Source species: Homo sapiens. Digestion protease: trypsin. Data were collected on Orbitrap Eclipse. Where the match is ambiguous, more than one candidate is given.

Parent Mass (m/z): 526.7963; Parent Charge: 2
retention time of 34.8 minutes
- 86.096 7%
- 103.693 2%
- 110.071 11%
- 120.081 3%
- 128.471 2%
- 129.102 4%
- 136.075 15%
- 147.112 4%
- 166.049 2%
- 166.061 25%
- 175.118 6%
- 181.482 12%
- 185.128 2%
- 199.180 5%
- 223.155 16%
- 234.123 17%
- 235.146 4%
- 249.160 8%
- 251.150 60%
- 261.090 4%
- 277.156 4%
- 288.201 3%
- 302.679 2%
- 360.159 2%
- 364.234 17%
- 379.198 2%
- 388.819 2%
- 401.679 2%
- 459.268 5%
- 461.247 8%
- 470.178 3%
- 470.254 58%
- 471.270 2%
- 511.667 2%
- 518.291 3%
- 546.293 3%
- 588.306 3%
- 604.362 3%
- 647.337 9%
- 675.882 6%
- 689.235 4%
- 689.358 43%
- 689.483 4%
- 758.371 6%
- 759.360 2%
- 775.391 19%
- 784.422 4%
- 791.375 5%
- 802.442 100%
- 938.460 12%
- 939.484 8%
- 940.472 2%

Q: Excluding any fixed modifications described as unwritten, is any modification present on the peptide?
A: No, none.

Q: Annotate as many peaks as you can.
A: y7 802.442, b2 251.150, y8 2+ 470.254, y6 689.358, b3 364.234, a2 223.155, Imm-H 110.071, y8-H2O 2+ 461.247, Imm-L/I 86.096, y1 175.118, y4 459.268, y7-H2O 784.422, y2 288.201, y5 588.306

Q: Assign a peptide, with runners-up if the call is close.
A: IHLTENGIR, probability 0.99

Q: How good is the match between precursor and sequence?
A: Error in ppm: +0.6 (calculated m/z 526.7960).